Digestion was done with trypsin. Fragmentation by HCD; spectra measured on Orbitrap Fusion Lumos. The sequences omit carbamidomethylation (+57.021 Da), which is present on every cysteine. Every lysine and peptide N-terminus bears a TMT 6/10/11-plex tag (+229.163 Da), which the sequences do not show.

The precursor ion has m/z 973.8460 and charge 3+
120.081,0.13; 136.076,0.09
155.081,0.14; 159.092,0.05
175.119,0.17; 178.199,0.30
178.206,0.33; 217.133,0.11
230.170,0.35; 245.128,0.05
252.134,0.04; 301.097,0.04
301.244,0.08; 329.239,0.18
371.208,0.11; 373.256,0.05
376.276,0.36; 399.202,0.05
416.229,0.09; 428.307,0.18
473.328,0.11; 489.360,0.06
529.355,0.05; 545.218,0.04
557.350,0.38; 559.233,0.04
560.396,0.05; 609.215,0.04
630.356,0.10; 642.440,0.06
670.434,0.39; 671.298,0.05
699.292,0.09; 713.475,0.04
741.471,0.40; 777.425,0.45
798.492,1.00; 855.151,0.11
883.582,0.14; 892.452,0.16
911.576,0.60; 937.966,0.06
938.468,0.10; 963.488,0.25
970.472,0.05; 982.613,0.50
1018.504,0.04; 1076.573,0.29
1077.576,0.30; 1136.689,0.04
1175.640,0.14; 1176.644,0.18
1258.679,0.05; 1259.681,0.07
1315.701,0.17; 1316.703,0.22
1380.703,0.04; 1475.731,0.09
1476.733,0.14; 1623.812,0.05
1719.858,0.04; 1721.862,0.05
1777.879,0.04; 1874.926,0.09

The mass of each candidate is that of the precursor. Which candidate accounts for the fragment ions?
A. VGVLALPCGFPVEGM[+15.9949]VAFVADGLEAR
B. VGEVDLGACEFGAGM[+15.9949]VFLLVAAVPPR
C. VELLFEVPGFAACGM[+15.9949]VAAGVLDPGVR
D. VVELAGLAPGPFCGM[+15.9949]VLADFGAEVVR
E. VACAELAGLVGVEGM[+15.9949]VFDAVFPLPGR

(D)

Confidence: 99%
Annotation:
120.08: imm F
155.08: internal PG
175.12: y1
217.13: internal PF-CO
230.17: tag ion
245.13: internal PF
252.13: internal PGP
301.24: a1
329.24: b1
373.26: y3
399.20: internal PGPF
428.31: b2
529.36: a3
557.35: b3
559.23: internal PGPFC
609.22: internal PFCGM[+15.9949]
630.36: y6
642.44: a4
670.43: b4
713.48: a5
741.47: b5
777.43: y7
798.49: b6
883.58: a7
892.45: y8
911.58: b7
963.49: y9
982.61: b8
1076.57: y10
1077.58: y10 isotope
1136.69: b10
1175.64: y11
1176.64: y11 isotope
1258.68: y12-CH4SO
1315.70: y13-CH4SO
1316.70: y13-CH4SO isotope
1475.73: y14-CH4SO
1476.73: y14-CH4SO isotope
1719.86: y16-CH4SO